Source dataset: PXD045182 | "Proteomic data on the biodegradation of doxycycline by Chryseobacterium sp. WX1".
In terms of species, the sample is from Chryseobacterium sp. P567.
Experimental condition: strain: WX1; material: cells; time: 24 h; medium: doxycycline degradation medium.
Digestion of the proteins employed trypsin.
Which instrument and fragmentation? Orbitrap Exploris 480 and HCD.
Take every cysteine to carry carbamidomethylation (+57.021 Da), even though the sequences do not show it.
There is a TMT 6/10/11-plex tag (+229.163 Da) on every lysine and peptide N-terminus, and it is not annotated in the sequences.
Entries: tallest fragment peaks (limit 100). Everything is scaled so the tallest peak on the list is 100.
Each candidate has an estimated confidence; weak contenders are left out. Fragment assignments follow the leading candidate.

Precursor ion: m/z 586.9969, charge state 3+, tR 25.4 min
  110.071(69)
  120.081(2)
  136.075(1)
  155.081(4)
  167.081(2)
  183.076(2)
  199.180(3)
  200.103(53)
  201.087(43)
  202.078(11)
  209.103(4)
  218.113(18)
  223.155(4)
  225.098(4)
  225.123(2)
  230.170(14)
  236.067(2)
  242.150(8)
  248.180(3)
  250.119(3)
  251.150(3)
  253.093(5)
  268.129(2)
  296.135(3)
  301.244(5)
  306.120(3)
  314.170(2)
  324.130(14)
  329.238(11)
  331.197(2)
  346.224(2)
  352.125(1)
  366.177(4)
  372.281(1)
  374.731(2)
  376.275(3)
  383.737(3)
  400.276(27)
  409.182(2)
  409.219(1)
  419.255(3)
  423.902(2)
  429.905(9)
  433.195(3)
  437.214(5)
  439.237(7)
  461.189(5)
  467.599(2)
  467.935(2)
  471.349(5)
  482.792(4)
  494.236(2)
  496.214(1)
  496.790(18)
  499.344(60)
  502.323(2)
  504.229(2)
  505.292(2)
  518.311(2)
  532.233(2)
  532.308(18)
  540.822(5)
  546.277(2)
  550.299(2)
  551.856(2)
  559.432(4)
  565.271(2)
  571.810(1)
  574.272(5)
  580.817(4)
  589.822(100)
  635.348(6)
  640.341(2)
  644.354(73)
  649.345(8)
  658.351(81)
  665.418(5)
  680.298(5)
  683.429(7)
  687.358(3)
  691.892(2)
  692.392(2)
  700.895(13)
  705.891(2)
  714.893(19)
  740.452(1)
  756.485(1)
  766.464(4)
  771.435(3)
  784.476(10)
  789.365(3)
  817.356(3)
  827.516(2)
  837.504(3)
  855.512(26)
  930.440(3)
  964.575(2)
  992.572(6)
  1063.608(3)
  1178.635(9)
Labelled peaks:
110.071 Imm-H
200.103 y2-18
201.087 y2-17
209.103 internal AH
218.113 y2
223.155 internal HL-28
225.098 internal DH-28
230.170 cleaved tag
242.150 internal IQ
251.150 internal HL
253.093 internal DH
301.244 a1
314.170 y3-17
324.130 internal HAD
329.238 b1
331.197 y3
366.177 internal DHL
372.281 a2
400.276 b2
437.214 internal ADHL
461.189 internal HADH
471.349 a3
494.236 internal PSTAH
496.790 b8(2+)
499.344 b3
532.308 b9(2+)
565.271 internal PSTAHA
580.817 b10-18(2+)
589.822 b10(2+)
649.345 b11-18(2+)
658.351 b11(2+)
665.418 b5-18
683.429 b5
705.891 b12-18(2+)
714.893 b12(2+)
756.485 a6
766.464 b6-18
771.435 b13(2+)
784.476 b6
827.516 a7
837.504 b7-18
855.512 b7
964.575 a8
992.572 b8
1063.608 b9
1178.635 b10
Call: VAVPSTAHADHLIQA (0.99)
Mods: only the fixed ones
Monoisotopic mass: 1757.9627 Da
Error: +3.5 ppm
Matched intensity: 75%
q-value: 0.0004
Peptide ends: one end was not made by the enzyme
Residues the ladder does not order: P4-S5, Q14-A15